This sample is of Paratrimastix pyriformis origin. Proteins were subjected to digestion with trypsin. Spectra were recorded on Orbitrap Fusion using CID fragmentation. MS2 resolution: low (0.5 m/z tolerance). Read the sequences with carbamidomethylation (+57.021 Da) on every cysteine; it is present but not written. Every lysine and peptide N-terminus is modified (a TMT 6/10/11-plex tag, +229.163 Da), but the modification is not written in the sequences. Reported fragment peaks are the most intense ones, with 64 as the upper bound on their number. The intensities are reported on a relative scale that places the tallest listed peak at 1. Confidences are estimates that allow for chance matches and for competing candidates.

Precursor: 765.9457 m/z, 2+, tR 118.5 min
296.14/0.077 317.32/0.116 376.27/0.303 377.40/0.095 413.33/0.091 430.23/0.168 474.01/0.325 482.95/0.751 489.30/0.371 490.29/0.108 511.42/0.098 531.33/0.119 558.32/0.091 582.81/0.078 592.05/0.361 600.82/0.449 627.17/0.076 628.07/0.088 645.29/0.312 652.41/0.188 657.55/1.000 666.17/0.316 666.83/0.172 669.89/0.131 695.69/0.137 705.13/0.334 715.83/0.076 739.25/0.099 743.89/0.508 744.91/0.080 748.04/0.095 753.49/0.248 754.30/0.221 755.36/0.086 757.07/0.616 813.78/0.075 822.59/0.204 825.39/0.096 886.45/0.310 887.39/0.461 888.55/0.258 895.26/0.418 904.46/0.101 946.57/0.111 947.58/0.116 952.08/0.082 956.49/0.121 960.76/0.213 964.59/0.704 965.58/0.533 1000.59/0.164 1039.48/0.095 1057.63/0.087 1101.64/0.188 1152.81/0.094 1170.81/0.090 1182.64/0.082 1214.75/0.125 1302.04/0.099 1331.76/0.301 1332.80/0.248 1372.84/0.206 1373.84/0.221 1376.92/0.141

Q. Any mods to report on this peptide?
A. No modifications to list.

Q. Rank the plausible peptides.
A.
1) SLTNPTLTLWR [99%]

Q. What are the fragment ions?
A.
m/z 317.32: b1
m/z 430.23: b2
m/z 474.01: y3
m/z 531.33: b3
m/z 558.32: y4-NH3
m/z 627.17: b4-H2O
m/z 645.29: b4
m/z 757.07: p-H2O²⁺
m/z 825.39: b6-H2O
m/z 886.45: y7
m/z 956.49: b7
m/z 1000.59: y8
m/z 1039.48: b8-H2O
m/z 1057.63: b8
m/z 1101.64: y9
m/z 1170.81: b9
m/z 1214.75: y10

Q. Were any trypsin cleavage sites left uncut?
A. Zero missed sites.

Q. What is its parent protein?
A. EGF-like domain-containing protein (PAPYR_1514, A0ABQ8UW96), residues 2121 to 2131.

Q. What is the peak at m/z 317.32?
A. The annotation at m/z 317.32 is b1, which stands for the first residue (S), charge 1+.

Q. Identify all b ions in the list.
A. b1, b2, b3, b4, b7, b8 and b9.